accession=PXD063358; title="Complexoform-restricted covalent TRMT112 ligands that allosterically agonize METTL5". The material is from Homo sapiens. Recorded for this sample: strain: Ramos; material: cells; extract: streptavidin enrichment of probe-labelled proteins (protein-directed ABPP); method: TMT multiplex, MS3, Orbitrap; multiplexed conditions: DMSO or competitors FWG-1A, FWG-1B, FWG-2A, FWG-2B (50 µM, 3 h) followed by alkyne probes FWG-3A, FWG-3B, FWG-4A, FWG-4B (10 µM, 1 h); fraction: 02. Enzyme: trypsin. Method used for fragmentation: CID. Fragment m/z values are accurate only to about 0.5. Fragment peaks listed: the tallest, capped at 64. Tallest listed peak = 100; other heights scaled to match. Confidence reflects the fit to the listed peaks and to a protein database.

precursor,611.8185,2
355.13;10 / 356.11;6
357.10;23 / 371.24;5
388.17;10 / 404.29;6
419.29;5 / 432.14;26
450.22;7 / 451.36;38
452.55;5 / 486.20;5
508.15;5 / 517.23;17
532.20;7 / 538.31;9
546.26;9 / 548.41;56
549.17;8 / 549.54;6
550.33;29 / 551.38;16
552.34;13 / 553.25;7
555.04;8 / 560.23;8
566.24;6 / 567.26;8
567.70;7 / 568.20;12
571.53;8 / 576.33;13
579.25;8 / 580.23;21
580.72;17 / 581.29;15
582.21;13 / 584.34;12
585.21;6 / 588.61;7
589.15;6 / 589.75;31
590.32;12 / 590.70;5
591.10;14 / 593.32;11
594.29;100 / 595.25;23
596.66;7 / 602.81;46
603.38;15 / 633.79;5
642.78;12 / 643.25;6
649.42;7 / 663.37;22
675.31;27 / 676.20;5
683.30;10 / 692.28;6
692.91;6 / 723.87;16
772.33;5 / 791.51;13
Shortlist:
#1 [Acetyl]-M[Oxidation]ELQDPK[TMTpro], secure, 99%
Mods: acetylation on the N-terminus, oxidation on M1 and a TMTpro tag on K7 | Formula: C46[13C]7H88N10[15N]2O18S | Monoisotopic mass: 1221.6236 Da | Backbone bonds with an ion: 4 of 6 | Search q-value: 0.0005 | Observed mass: 1221.622 Da
Matched peaks: 548.41 (y_2); 602.81 (parent-H2O++); 451.36 (y_1); 675.31 (b_5); 432.14 (b_3); 663.37 (y_3); 791.51 (y_4); 560.23 (b_4); 404.29 (a_3); 452.55 (y_1 iso1); 772.33 (b_6); 676.20 (b_5 iso1)